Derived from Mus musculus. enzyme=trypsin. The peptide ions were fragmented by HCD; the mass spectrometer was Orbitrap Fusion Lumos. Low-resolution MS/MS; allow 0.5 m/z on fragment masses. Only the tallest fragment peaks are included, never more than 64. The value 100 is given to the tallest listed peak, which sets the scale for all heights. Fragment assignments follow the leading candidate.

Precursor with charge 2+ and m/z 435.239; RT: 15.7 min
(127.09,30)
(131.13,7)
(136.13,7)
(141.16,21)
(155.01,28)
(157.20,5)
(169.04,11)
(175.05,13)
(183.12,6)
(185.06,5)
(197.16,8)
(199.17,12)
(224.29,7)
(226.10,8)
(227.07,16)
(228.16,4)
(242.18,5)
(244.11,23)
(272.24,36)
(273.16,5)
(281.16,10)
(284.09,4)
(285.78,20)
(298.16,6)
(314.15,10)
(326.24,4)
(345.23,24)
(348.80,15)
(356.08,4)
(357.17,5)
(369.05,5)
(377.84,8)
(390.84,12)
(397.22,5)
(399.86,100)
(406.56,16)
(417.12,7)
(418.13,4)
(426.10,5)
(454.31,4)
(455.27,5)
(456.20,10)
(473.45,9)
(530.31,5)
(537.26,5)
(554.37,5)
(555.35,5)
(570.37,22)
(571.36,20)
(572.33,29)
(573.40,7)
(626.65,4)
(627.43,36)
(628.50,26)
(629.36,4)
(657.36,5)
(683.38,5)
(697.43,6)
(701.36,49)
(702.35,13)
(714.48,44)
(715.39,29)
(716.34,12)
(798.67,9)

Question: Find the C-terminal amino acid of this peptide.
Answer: K, lysine.

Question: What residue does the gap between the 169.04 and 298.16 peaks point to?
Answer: Taking the difference yields 129.12, in agreement with glutamate (E), residue mass 129.04.

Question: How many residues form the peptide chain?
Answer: A total of 8 residues.

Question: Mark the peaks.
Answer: 141.16 a2; 169.04 b2; 226.10 y2-H2O; 227.07 y2-NH3; 244.11 y2; 298.16 b3; 345.23 y3; 397.22 b4; 399.86 y7++; 455.27 y4-H2O; 456.20 y4-NH3; 554.37 y5-H2O; 572.33 y5; 573.40 y5 isotope; 683.38 y6-H2O; 701.36 y6; 702.35 y6 isotope

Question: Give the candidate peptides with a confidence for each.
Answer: APEVQTPK - 99%